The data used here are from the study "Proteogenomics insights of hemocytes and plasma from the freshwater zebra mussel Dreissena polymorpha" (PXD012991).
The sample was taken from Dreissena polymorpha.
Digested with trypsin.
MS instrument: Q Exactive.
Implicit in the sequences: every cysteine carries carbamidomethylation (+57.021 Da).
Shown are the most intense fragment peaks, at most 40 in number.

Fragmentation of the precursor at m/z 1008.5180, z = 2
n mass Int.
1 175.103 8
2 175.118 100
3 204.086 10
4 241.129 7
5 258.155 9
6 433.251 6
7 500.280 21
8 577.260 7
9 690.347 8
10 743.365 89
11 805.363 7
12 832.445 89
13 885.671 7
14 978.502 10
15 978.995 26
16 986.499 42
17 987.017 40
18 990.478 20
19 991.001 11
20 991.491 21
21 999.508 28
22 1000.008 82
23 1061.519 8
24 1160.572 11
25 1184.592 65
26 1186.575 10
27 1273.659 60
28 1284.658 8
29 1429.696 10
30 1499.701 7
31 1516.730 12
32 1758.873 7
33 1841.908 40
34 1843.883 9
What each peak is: 175.118: y1, 832.445: y7, 743.365: b6, 1000.008: parent-NH3^2, 1184.592: b10, 1273.659: y11, 1841.908: b16, 999.508: parent-H2O^2, 500.280: b4, 1516.730: y13, 1160.572: y10, 1429.696: b13, 258.155: b2, 1061.519: y9, 1499.701: y13-NH3, 1758.873: y15, 241.129: b2-NH3, 433.251: y3-NH3
Likeliest peptide: TRLEQDIVNDTSGHFKR
Probability: 99%
Modifications: none
Molecular formula: C85H138N28O29
Precursor error: +1.5 ppm
Explained intensity: 73%
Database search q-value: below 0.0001
Order taken from the database: T1-R2, L3-E4, Q5-D6, N9-D10, T11-G13, H14-K16